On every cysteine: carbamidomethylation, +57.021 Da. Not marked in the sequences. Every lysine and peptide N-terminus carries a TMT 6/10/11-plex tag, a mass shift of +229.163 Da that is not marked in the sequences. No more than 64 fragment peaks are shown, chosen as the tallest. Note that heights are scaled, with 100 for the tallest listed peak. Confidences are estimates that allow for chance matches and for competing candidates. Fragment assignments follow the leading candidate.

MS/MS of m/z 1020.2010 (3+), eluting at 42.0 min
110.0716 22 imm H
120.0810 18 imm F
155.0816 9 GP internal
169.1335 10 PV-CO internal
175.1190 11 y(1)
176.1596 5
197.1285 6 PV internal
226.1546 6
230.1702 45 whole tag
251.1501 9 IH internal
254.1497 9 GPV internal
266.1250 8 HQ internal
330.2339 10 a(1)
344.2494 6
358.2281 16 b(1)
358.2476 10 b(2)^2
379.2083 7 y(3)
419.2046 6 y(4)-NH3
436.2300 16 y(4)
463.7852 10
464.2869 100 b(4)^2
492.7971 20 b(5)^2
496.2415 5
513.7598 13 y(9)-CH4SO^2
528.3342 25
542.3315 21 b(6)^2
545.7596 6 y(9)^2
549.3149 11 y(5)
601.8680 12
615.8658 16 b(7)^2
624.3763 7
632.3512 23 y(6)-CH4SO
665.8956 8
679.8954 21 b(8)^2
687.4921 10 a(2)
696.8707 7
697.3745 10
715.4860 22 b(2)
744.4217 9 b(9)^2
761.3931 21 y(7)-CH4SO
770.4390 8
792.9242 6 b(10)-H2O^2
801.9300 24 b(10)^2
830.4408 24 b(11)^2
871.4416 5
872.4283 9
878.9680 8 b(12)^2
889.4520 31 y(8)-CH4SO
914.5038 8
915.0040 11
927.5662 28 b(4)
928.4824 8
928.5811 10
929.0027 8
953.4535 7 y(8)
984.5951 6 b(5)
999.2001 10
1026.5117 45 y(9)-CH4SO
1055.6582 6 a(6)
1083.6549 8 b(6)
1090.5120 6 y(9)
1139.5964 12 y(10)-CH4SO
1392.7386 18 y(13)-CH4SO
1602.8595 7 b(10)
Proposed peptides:
- QKPDGVFQEDGPVIHQEM(ox)IGGFR, probability 0.99
Theoretical neutral mass: 3057.5748 Da | Precursor error: +2.1 ppm | Share of listed intensity explained: 81% | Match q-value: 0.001 | Protein: Complement C3 (C3, P01027) | Species: Mus musculus | Measured neutral mass: 3057.581 Da | Residues whose order the peaks leave open: P3-D4, V13-I14, Q16-M18, G21-F22

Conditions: The sample under study is from Mus musculus. Experimental condition: strain: C57BL/6 background; material: tibialis anterior muscle; health: mixed: healthy and Duchenne muscular dystrophy models; multiplexed genotypes: wild type, mdx, mdx52 (3 mice each); fraction: IEF fraction 64. The protease used was trypsin. Which instrument and fragmentation? Q Exactive and HCD.